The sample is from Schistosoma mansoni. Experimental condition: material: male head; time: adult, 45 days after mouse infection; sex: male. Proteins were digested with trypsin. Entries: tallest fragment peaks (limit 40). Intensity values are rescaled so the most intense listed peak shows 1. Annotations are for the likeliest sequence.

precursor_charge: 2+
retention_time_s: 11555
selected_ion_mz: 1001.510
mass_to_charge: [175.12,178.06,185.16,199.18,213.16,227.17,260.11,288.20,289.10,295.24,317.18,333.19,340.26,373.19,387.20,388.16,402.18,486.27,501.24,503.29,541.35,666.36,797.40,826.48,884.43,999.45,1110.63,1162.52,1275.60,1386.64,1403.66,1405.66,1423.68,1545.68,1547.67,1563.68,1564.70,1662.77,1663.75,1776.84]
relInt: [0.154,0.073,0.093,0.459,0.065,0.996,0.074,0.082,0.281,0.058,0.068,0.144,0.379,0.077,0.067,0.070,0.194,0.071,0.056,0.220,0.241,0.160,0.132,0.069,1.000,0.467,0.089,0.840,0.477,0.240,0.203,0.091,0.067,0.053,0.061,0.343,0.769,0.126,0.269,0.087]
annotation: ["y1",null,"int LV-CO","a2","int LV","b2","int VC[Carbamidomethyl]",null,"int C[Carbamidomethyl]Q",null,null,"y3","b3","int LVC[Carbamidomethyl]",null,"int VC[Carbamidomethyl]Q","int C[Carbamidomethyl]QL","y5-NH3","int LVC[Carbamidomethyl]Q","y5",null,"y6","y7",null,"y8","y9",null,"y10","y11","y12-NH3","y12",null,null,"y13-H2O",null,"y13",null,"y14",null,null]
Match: LLLVC[Carbamidomethyl]QLYDSMYGLGTR [0.99]
PTMs: carbamidomethylation on C5 | Calculated mass: 2001.0064 Da | Residues whose order the peaks leave open: G13-L14, G15-T16